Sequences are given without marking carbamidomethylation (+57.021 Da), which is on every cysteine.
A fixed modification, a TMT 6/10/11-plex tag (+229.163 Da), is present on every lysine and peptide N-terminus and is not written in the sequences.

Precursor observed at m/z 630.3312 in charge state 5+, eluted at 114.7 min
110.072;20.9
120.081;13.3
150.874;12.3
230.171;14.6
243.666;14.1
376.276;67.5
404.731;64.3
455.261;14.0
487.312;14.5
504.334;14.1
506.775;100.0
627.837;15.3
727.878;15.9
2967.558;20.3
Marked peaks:
ion	m/z
b7++	506.775
y1	376.276
b5++	404.731
imm(H)	110.072
b11++	727.878
b9++	627.837
tag ion	230.171
y2-NH3	487.312
y2	504.334
imm(F)	120.081
ID: VIHDNFGIEEALMTTVHAYTATQK [highly likely]
Calculated mass: 3146.6476 Da | Error: -8.9 ppm | Cleavages seen: 6 of 23 | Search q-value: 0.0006 | Protein's organism: Danio rerio | Measured neutral mass: 3146.620 Da | Order not shown by the fragments: V1-N5, F6-G7, I8-E9, E10-A11, L12-T22

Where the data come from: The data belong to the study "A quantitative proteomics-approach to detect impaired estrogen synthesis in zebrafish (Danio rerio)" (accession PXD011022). The sample is from Danio rerio. Experimental condition: material: testis; time: 21 days exposure. Digestion was done with trypsin. Acquisition instrument: Q Exactive.